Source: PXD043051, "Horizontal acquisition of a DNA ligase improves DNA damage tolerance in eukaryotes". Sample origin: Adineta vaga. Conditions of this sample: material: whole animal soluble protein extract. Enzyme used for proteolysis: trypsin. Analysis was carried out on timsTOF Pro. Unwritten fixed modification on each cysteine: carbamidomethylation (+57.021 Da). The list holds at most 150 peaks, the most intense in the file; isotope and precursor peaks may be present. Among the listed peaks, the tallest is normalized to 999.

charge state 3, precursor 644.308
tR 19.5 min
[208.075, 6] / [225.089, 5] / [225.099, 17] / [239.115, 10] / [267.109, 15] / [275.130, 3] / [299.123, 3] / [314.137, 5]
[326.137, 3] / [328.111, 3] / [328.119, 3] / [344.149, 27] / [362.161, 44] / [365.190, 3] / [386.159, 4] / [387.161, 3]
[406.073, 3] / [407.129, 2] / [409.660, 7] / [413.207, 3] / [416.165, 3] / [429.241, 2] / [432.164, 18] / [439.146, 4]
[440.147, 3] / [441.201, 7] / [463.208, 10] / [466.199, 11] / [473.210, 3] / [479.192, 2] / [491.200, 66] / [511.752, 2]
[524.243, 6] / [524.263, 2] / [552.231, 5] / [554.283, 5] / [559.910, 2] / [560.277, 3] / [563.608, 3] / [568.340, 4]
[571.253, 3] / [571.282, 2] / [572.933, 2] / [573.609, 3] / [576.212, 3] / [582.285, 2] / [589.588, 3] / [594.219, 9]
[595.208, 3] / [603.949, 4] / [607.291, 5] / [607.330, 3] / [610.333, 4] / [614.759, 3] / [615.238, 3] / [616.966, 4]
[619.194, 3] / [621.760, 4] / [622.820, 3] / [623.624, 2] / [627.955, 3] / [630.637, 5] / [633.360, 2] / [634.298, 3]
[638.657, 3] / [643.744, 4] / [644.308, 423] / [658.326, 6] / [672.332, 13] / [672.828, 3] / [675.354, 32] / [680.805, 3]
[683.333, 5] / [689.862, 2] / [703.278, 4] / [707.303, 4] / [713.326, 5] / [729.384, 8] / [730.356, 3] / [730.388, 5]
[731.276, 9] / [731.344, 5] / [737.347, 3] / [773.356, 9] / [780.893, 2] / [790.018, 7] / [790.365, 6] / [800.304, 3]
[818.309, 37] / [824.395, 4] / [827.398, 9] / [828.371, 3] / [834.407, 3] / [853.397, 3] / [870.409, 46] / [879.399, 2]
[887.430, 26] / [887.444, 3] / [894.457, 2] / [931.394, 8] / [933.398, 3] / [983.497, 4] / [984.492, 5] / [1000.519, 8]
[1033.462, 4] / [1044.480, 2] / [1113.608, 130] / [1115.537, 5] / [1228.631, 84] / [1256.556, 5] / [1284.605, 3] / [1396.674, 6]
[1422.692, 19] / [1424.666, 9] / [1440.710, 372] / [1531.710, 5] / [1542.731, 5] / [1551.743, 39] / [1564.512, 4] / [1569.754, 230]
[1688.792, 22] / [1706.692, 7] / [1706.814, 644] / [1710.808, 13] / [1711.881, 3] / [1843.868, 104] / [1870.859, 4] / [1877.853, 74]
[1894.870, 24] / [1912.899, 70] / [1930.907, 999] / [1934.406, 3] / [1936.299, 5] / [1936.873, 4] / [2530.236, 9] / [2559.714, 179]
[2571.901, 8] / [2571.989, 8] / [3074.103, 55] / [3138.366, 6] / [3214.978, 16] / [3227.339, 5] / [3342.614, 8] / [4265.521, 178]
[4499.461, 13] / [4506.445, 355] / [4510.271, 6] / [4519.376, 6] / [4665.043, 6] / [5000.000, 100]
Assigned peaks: b2 225.099 | internal HE-CO 239.115 | internal HE 267.109 | b3-H2O 344.149 | b3 362.161 | b7^2 409.660 | internal PDDI 441.201 | a4 463.208 | b8^2 466.199 | internal HEPD 479.192 | b4 491.200 | internal PDDIL 554.283 | parent^3 644.308 | y5-NH3 658.326 | y11^2 672.332 | y11^2+i 672.828 | y5 675.354 | b6 703.278 | internal PDRENT 713.326 | y6-NH3 773.356 | b7-H2O 800.304 | b7 818.309 | b14^2 828.371 | y7-NH3 870.409 | y7 887.430 | b8 931.394 | y8-NH3 983.497 | y8-NH3+i 984.492 | y8 1000.519 | b9 1044.480 | y9 1113.608 | y10 1228.631 | b11 1256.556 | y12-H2O 1422.692 | y12 1440.710 | y13-H2O 1551.743 | y13 1569.754 | y14-H2O 1688.792 | y14 1706.814 | y15 1843.868 | parent 1930.907
Proposed peptides:
1) SHHEPDDILPDRENTR (prob. 99%)
Mods: none
Formula: C79H123N27O30
Bonds covered: 11 of 15
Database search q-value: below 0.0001
Measured neutral mass: 1929.902 Da
Stretches of unproven order: P10-D11, R12-N14, T15-R16